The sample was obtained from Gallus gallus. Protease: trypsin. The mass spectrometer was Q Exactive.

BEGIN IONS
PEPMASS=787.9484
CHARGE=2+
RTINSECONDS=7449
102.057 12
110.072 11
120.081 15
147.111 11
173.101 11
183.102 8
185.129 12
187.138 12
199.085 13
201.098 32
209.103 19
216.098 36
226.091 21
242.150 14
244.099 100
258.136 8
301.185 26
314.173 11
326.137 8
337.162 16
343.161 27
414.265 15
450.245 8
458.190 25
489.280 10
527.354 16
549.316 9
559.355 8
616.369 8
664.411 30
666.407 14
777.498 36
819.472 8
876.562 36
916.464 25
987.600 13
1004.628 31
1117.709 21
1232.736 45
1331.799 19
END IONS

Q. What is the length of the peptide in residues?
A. Number of residues: 14.

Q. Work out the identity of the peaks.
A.
  147.111 y1
  301.185 y3
  414.265 y4
  527.354 y5
  664.411 y6
  777.498 y7
  876.562 y8
  1004.628 y9
  1117.709 y10
  559.355 y10²⁺
  1232.736 y11
  1331.799 y12
  666.407 y12²⁺
  343.161 b3
  458.190 b4
  987.600 y9-NH3
  326.137 b3-NH3
  216.098 a2
  242.150 int LQ
  110.072 immonium H

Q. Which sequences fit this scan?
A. NEVDLQVLHLLGPK [high, 99%]

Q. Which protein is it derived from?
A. Glutamine--tRNA ligase (RCJMB04_22h1, Q5F3C0), residues 173 to 186 (shared; other genes: 1).

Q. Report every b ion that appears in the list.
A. b3 and b4.

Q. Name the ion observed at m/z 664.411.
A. Ion y6 is the peak at m/z 664.411: the last 6 residues (HLLGPK), charge 1+.